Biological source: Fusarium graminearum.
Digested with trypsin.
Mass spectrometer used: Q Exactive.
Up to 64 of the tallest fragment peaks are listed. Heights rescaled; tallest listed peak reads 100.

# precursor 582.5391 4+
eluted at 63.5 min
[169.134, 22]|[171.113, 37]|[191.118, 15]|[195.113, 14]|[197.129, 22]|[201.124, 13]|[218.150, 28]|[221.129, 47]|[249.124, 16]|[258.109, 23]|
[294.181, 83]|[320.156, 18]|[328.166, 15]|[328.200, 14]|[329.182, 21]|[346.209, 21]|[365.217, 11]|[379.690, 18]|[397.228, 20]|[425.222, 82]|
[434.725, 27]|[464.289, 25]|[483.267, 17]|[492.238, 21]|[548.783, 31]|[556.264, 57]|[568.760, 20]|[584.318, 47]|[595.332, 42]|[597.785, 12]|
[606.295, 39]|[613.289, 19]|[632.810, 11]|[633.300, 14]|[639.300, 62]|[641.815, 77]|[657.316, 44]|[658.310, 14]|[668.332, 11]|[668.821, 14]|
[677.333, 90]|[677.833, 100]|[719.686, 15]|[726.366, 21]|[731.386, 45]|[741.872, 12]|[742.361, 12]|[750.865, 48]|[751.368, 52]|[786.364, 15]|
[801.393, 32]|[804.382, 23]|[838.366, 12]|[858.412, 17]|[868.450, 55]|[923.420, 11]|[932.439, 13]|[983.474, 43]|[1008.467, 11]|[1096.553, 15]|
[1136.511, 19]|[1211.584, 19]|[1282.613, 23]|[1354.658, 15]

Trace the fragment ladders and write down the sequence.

The precursor, m/z 582.5391 with charge state 4+, has neutral mass 2326.127 Da.

y series, read from the C-terminus, beginning at water plus a proton (19.018):
y2 218.150: +199.132 = a gap that could be A + K
y3 346.209: +128.059 = Q
y4 483.267: +137.058 = H
y5 584.318: +101.051 = T
y6 731.386: +147.068 = F
y7 868.450: +137.064 = H
y8 983.474: +115.024 = D
y9 1096.553: +113.079 = L/I
y10 1211.584: +115.031 = D
y11 1282.613: +71.029 = A
The whole peptide (MH+) lies 1044.52 above the last y ion, matching a gap of unknown composition

Stepping through the b ions from the N-terminus, beginning from a proton (1.007):
b2 171.113: +170.106 = a gap that could be A + V, or G + L/I
b4 365.217: +194.104 = a gap consistent with P + P
b5 464.289: +99.072 = V
b6 595.332: +131.043 = M
b7 726.366: +131.034 = M

b 726.366 plus y 1282.613 differs from the neutral mass plus two protons by 319.16 = a gap that could be R + Y

Result: [gap 170.106][gap 194.104]VMM[gap 319.16]ADLDHFTHQ[gap 199.132], incomplete where a mass is shown. Any L could be I.

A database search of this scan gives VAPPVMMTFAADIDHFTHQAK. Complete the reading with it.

170.106: VA, 170.106 by calculation
194.104: PP, 194.106 by calculation
319.16: TFA, 319.153 by calculation
199.132: AK, 199.132 by calculation
Its calculated mass is 2326.124 Da, and the precursor gives 2326.127.

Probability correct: 0.99
Peak assignments:
- 169.134: internal-PV-28
- 171.113: b2
- 195.113: internal-PP
- 197.129: internal-PV
- 201.124: y2-17
- 218.150: y2
- 221.129: internal-TF-28
- 249.124: internal-TF
- 258.109: internal-AAD
- 294.181: internal-PPV
- 328.200: y3-18
- 329.182: y3-17
- 346.209: y3
- 365.217: b4
- 425.222: internal-PPVM
- 434.725: y7^2
- 464.289: b5
- 483.267: y4
- 492.238: y8^2
- 548.783: y9^2
- 556.264: internal-PPVMM
- 584.318: y5
- 595.332: b6
- 597.785: y10-17^2
- 606.295: y10^2
- 632.810: y11-18^2
- 633.300: y11-17^2
- 641.815: y11^2
- 657.316: internal-PPVMMT
- 668.332: y12-18^2
- 668.821: y12-17^2
- 677.333: y12^2
- 677.833: y12^2 iso1
- 719.686: y19^3
- 726.366: b7
- 731.386: y6
- 741.872: y13-18^2
- 742.361: y13-17^2
- 750.865: y13^2
- 751.368: y13^2 iso1
- 801.393: y14^2
- 858.412: y15-17^2
- 868.450: y7
- 923.420: y16-18^2
- 932.439: y16^2
- 983.474: y8
- 1096.553: y9
- 1211.584: y10
- 1282.613: y11